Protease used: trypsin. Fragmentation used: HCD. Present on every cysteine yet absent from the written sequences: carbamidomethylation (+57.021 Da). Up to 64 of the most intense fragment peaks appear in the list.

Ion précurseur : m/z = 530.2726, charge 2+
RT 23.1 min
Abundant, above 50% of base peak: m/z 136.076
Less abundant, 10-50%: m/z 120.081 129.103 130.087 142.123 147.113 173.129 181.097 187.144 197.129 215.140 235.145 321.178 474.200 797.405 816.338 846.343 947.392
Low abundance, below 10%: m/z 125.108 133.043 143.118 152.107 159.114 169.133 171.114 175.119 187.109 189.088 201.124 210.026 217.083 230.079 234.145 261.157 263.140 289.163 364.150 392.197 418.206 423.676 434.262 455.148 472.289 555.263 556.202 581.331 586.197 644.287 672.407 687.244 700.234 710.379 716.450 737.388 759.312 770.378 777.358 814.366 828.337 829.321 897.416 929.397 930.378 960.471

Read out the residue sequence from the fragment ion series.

The precursor ion (m/z 530.2726, charge 2+) has a neutral mass of 1058.531 Da.

We read the y series from the C-terminus, starting from water plus a proton (19.018):
y1 147.113: +128.095 = K
y2 234.145: +87.032 = S
y3 321.178: +87.033 = S
y4 434.262: +113.084 = L/I
y5 581.331: +147.069 = F
y6 710.379: +129.048 = E
y7 797.405: +87.026 = S
y8 960.471: +163.066 = Y
Difference between MH+ and the last y ion: 99.07 = V

The match is VYSEFISSK (calculated mass 1058.528 Da). These steps cannot tell L from I.

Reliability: 0.99
Interpreted peaks: 120.08 (F immonium), 129.10 (y1-H2O), 130.09 (y1-NH3), 136.08 (Y immonium), 147.11 (y1), 234.15 (y2), 235.15 (a2), 263.14 (b2), 321.18 (y3), 364.15 (internal SEF), 434.26 (y4), 581.33 (y5), 710.38 (y6), 797.41 (y7), 960.47 (y8)